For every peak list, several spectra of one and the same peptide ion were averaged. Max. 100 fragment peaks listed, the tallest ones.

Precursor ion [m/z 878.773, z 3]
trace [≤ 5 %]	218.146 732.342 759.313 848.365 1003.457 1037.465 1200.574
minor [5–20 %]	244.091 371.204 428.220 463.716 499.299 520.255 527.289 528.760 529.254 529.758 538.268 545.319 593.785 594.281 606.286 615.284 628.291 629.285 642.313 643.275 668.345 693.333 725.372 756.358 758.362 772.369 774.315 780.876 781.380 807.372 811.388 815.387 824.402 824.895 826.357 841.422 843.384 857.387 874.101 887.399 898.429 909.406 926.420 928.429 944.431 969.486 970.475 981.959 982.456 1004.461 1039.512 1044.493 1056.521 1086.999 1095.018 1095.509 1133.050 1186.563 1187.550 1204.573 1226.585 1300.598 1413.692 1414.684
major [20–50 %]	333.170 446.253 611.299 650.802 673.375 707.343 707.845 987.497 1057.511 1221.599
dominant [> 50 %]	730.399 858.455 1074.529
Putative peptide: LAWGVDNSTLENLFSEQGQVLDAK
Conf.: 0.99
Mods: none
Chemical formula: C116H180N30O40
Bond coverage: 20 of 23
Order not shown by the fragments: L1-W3, A23-K24
Fragment annotation: y_2 = 218.146; y_3 = 333.170; y_4 = 446.253; y_5 = 545.319; y_6 = 673.375; y_7 = 730.399; y_8 = 858.455; y_9 = 987.497; y_10 = 1074.529; y_11 = 1221.599; y_11²⁺ = 611.299; b_3 = 371.204; b_4 = 428.220; b_5 = 527.289; b_6 = 642.313; b_7 = 756.358; b_8 = 843.384; b_9 = 944.431; b_10 = 1057.511; b_11 = 1186.563; b_12 = 1300.598; b_13 = 1413.692; y_8-NH3 = 841.422; y_9-H2O = 969.486; y_9-NH3 = 970.475; y_10-H2O = 1056.521; y_10-H2O²⁺ = 528.760; y_10-NH3²⁺ = 529.254; y_11-NH3 = 1204.573; y_14-NH3²⁺ = 780.876; y_20-H2O²⁺ = 1095.018; y_20-NH3²⁺ = 1095.509; b_8-NH3 = 826.357; b_9-H2O = 926.420; b_10-H2O = 1039.512; a_5 = 499.299; a_8 = 815.387; int. EN = 244.091; y_14-NH3²⁺ 13C = 781.380; b_11 13C = 1187.550; b_13 13C = 1414.684

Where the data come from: The material is from Zea mays. Ion dissociation was performed by CID.